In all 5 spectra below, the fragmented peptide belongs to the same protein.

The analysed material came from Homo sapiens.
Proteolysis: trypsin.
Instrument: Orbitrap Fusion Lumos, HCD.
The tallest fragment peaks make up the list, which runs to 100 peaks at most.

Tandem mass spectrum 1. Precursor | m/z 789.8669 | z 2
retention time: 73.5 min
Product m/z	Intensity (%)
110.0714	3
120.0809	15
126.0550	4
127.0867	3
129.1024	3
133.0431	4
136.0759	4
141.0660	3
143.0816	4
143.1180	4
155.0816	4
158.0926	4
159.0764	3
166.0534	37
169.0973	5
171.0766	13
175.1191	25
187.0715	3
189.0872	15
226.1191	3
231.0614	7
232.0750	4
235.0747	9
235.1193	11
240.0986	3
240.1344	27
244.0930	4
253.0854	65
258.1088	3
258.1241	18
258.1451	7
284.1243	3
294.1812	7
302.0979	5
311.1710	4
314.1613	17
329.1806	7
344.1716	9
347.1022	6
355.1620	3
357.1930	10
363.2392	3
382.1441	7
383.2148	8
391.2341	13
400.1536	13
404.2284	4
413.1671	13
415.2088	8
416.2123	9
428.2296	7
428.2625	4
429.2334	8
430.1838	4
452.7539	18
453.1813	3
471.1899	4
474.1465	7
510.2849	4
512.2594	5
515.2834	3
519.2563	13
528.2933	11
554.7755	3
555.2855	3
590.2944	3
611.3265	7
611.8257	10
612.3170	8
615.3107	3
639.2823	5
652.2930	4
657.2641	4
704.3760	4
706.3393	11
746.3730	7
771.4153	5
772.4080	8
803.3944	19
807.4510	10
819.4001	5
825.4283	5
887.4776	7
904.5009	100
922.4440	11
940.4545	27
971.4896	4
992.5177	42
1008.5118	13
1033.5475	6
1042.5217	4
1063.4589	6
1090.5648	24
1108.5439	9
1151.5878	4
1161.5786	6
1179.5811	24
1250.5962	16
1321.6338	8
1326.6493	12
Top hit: HPPPVPAEDPAAFSM(+15.99)
Confidence: high, 99%
Other possibilities: none
Matched peaks: 110.0714 imm. H; 120.0809 imm. F; 166.0534 y(1); 189.0872 y(2)-CH4SO; 235.0747 y(2)-H2O; 235.1193 b(2); 240.1344 internal-PAA; 253.0854 y(2); 284.1243 internal-DPA; 294.1812 internal-PPV; 314.1613 b(3)-H2O; 355.1620 internal-DPAA; 382.1441 y(3)-H2O; 391.2341 internal-PPPV; 400.1536 y(3); 413.1671 internal-PAED; 453.1813 y(4)-H2O; 471.1899 y(4); 510.2849 b(5)-H2O; 519.2563 b(10)^2; 528.2933 b(5); 554.7755 b(11)^2; 590.2944 b(12)^2; 639.2823 y(6); 825.4283 b(8); 922.4440 b(9)-H2O; 940.4545 b(9); 1108.5439 b(11); 1151.5878 a(12); 1161.5786 b(12)-H2O; 1179.5811 b(12); 1326.6493 b(13)

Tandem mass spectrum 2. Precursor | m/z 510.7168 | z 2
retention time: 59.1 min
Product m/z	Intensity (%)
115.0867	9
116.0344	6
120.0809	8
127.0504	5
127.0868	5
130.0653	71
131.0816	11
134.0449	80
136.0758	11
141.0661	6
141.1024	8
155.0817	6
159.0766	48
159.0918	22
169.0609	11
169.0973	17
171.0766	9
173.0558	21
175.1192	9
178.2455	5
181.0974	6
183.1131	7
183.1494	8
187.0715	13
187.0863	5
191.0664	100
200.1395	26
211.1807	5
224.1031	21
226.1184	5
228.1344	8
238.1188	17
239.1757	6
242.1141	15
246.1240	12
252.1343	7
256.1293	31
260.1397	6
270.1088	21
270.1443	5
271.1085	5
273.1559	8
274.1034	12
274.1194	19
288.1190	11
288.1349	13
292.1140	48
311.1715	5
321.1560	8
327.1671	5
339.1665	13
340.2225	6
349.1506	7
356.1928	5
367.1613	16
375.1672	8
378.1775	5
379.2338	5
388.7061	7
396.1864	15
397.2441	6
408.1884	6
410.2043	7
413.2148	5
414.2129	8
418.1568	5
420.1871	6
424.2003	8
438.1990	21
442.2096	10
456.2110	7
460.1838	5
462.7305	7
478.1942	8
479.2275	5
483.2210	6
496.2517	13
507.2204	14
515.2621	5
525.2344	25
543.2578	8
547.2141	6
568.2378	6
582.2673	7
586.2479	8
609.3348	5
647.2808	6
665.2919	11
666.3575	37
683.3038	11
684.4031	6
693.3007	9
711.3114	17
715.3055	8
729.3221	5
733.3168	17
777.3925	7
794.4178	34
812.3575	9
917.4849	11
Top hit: EGTPASWTGD
Confidence: high, 99%
Other possibilities: none
Matched peaks: 116.0344 y(1)-H2O; 134.0449 y(1); 141.1024 internal-PA-CO; 159.0766 a(2); 159.0918 imm. W; 169.0609 b(2)-H2O; 169.0973 internal-PA; 173.0558 y(2)-H2O; 187.0715 b(2); 191.0664 y(2); 238.1188 internal-GTP-H2O; 246.1240 internal-SW-CO; 252.1343 internal-TPA-H2O; 256.1293 internal-GTP; 260.1397 internal-WT-CO; 270.1088 b(3)-H2O; 270.1443 internal-TPA; 274.1034 y(3)-H2O; 274.1194 internal-SW; 288.1190 b(3); 288.1349 internal-WT; 292.1140 y(3); 327.1671 internal-GTPA; 367.1613 b(4)-H2O; 375.1672 internal-SWT; 438.1990 b(5)-H2O; 442.2096 internal-PASW; 456.2110 b(5); 460.1838 y(4)-H2O; 478.1942 y(4); 525.2344 b(6)-H2O; 543.2578 internal-PASWT; 547.2141 y(5)-H2O; 711.3114 b(7)-H2O; 715.3055 y(7)-H2O; 729.3221 b(7); 733.3168 y(7); 812.3575 b(8)-H2O

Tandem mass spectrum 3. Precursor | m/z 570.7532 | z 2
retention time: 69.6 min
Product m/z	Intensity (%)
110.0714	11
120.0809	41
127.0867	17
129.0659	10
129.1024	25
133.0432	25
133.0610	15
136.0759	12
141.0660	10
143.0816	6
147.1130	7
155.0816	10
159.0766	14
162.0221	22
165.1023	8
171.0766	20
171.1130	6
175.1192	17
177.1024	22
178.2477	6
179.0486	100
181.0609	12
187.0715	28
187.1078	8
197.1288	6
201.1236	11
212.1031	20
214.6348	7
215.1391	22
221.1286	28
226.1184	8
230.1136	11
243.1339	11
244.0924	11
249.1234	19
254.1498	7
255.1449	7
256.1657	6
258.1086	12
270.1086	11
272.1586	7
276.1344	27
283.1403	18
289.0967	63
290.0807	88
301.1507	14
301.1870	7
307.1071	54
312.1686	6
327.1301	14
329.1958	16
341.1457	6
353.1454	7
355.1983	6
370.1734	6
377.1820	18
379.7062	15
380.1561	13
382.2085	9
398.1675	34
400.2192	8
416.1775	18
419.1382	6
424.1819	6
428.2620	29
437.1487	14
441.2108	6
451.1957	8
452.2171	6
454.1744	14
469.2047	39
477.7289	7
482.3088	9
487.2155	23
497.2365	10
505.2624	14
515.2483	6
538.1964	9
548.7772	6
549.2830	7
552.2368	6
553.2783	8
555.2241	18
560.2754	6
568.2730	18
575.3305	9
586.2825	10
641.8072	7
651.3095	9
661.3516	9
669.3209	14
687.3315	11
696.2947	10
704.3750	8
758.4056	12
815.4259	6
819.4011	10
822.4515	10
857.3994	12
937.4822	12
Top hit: ADAGTAVTFQC(+57.02)
Confidence: high, 99%
Other possibilities: none
Matched peaks: 120.0809 imm. F; 133.0432 imm. C(cam); 159.0766 a(2); 179.0486 y(1); 187.0715 b(2); 230.1136 a(3); 244.0924 internal-DAG; 254.1498 internal-TAV-H2O; 258.1086 b(3); 272.1586 internal-TAV; 289.0967 y(2)-H2O; 290.0807 y(2)-NH3; 301.1507 internal-AGTA; 307.1071 y(2); 377.1820 internal-TFQ; 398.1675 b(5)-H2O; 416.1775 b(5); 437.1487 y(3)-NH3; 454.1744 y(3); 469.2047 b(6)-H2O; 487.2155 b(6); 538.1964 y(4)-NH3; 555.2241 y(4); 568.2730 b(7)-H2O; 586.2825 b(7); 669.3209 b(8)-H2O; 687.3315 b(8)

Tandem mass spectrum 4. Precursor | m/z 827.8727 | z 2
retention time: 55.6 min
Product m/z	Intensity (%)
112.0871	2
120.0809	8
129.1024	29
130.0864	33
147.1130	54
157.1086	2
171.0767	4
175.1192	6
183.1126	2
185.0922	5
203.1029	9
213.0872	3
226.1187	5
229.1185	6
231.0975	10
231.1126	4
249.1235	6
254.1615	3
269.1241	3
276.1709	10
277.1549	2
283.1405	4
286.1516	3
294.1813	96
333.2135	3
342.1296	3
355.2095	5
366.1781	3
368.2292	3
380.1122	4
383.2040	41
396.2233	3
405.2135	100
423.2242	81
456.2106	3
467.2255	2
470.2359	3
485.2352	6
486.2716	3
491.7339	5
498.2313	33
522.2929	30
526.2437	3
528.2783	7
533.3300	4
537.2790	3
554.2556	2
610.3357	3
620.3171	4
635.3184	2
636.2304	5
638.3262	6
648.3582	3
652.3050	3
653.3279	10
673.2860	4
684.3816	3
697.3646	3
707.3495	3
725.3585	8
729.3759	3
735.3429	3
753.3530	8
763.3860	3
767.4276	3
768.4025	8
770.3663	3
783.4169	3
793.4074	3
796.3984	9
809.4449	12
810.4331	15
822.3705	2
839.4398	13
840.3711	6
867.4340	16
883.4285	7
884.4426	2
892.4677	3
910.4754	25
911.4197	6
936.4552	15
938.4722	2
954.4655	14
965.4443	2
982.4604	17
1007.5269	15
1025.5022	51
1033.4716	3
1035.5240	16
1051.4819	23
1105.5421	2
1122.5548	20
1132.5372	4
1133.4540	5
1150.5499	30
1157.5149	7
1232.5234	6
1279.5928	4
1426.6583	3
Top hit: DPERPGTSAAC(+47.98)VEFK
Confidence: fairly high, 90%
Other possibilities: none
Matched peaks: 112.0871 imm. R-NH3; 120.0809 imm. F; 129.1024 y(1)-H2O; 130.0864 y(1)-NH3; 147.1130 y(1); 185.0922 a(2); 213.0872 b(2); 229.1185 internal-VE; 254.1615 internal-RP; 276.1709 y(2)-H2O; 277.1549 y(2)-NH3; 286.1516 internal-ER; 294.1813 y(2); 342.1296 b(3); 380.1122 internal-C(+47.98)VE; 383.2040 internal-PER; 405.2135 y(3)-H2O; 423.2242 y(3); 456.2106 b(9)^2; 470.2359 a(4); 485.2352 internal-PGTSAA; 491.7339 b(10)^2; 498.2313 b(4); 522.2929 y(4); 537.2790 internal-PERPG; 638.3262 internal-PERPGT; 652.3050 b(6); 673.2860 y(5); 725.3585 a(7); 735.3429 b(7)-H2O; 753.3530 b(7); 770.3663 y(14)^2; 822.3705 b(8)-H2O; 883.4285 a(9); 911.4197 b(9); 954.4655 a(10); 982.4604 b(10); 1133.4540 b(11); 1157.5149 y(11); 1232.5234 b(12)

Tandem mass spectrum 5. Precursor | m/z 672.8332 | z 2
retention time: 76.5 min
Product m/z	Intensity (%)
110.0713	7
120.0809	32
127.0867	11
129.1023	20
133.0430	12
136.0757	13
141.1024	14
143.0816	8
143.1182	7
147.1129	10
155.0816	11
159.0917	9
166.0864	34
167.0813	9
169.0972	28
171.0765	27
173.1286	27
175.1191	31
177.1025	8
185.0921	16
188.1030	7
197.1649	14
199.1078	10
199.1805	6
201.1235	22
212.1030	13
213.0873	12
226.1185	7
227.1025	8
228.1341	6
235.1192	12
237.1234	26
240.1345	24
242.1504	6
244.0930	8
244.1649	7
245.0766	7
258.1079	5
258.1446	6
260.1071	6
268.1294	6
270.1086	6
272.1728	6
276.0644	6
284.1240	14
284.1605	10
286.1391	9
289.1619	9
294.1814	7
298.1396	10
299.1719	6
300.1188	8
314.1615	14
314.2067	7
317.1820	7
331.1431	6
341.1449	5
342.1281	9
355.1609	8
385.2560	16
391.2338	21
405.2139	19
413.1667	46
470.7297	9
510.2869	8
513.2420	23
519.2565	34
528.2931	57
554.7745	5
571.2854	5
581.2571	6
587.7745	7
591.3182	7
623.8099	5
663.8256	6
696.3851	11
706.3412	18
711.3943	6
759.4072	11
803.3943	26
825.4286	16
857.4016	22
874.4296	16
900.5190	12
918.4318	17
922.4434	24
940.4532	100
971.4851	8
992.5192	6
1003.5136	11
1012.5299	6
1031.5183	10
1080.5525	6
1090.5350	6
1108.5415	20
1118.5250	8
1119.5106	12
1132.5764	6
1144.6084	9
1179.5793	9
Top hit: HPPPVPAEDPAAF
Confidence: high, 99%
Other possibilities: none
Matched peaks: 110.0713 imm. H; 120.0809 imm. F; 166.0864 y(1); 235.1192 b(2); 237.1234 y(2); 240.1345 internal-PAA; 284.1240 internal-DPA; 294.1814 internal-PPV; 298.1396 internal-PAE; 314.1615 b(3)-H2O; 342.1281 internal-EDP; 355.1609 internal-DPAA; 391.2338 internal-PPPV; 405.2139 y(4); 413.1667 internal-PAED; 470.7297 b(9)^2; 510.2869 b(5)-H2O; 519.2565 b(10)^2; 528.2931 b(5); 554.7745 b(11)^2; 581.2571 internal-PAEDPA; 591.3182 internal-PPVPAE; 663.8256 precursor-H2O^2; 696.3851 b(7); 825.4286 b(8); 922.4434 b(9)-H2O; 940.4532 b(9); 1080.5525 a(11); 1090.5350 b(11)-H2O; 1108.5415 b(11); 1179.5793 b(12)

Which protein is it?
Cartilage intermediate layer protein 2 (CILP2, Q8IUL8).

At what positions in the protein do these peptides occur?
EGTPASWTGD (916-925), DPERPGTSAACVEFK (980-994), HPPPVPAEDPAAF (1034-1046), HPPPVPAEDPAAFSM (1034-1048), ADAGTAVTFQC (1094-1104).

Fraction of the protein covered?
In residues: 51 of 1156, or 4%.